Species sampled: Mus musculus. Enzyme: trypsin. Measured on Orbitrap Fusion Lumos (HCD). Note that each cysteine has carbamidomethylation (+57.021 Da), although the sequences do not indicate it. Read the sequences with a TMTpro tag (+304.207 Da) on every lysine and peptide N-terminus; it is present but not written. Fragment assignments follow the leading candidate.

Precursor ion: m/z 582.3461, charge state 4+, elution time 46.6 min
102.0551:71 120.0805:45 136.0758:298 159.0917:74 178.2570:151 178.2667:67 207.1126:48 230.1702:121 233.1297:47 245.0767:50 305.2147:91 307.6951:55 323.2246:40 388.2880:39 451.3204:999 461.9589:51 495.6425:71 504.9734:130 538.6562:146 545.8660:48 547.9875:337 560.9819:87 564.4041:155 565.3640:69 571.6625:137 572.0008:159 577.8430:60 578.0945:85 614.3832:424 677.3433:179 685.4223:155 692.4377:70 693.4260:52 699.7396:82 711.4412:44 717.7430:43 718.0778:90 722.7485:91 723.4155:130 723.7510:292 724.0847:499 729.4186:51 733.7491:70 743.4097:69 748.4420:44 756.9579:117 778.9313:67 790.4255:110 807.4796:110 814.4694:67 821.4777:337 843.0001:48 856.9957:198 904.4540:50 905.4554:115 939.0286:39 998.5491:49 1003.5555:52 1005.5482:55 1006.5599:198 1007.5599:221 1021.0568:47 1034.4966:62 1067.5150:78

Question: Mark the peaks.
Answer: 451.32 [y1 +K], 614.38 [y2 +Y], 307.70 [y2^2], 685.42 [y3 +A], 814.47 [y4 +E], 692.44 [b6^2], 461.96 [b6^3], 756.96 [b7^2 +E], 504.97 [b7^3], 821.48 [b8^2 +E], 547.99 [b8^3], 857.00 [b9^2 +A], 571.66 [b9^3], 545.87 [b4-NH3^2], 748.44 [b7-NH3^2], 577.84 [p-H2O^4], 578.09 [p-NH3^4], 102.06 [imm E], 120.08 [imm F], 136.08 [imm Y], 305.21 [cleaved tag], 572.00 [b9^3+i]

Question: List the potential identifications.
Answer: RKLTFEEEAYK, probability 98%

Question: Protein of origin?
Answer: Protein HTATIP2 (Htatip2, Q9Z2G9), residues 53 to 63.

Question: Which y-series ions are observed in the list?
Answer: y1, y2, y3 and y4.

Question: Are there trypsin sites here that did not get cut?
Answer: The peptide has 2, after R1 and K2.